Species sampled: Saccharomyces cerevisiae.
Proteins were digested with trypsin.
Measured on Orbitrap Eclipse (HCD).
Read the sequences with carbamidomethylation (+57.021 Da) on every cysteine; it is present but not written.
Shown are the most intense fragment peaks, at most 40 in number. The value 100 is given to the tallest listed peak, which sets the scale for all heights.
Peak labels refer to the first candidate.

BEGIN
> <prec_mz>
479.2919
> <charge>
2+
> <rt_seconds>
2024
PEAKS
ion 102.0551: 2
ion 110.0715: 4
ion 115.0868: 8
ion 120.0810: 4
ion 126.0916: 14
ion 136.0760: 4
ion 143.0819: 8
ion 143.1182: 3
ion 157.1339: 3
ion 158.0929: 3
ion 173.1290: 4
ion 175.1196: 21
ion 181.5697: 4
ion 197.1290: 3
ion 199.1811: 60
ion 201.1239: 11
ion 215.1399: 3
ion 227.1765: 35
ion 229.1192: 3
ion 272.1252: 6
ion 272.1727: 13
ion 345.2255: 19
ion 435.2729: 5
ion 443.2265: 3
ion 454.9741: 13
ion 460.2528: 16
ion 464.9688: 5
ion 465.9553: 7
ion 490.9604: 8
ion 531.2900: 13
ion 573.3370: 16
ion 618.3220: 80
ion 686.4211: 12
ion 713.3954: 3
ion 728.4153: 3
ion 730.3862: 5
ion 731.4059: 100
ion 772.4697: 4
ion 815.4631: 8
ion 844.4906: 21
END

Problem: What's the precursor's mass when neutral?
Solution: Computed: 956.569 Da. Method: (m/z − 1.00728) × 2.

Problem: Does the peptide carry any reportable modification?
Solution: Yes, list acetylation on K6.

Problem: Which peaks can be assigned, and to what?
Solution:
mz,ion
731.41,y6
618.32,y5
199.18,a2
227.18,b2
844.49,y7
175.12,y1
460.25,y3
126.09,Imm-K(ac)-17
531.29,y4
201.12,int(IS)
173.13,int(IS-28)
713.40,y6-18
143.12,Imm-K(ac)
443.23,y3-17
158.09,y1-17

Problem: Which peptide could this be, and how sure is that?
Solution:
1) ILISAK[Acetyl]DR 98%

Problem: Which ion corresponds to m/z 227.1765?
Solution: The peak at m/z 227.1765 is the ion b2, which here means the first 2 residues (IL), charge 1+.

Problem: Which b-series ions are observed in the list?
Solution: b2.

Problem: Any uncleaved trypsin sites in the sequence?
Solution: Missed sites: 0.

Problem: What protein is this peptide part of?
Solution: ARF guanine-nucleotide exchange factor 1 (GEA1, P47102), residues 1177 to 1184.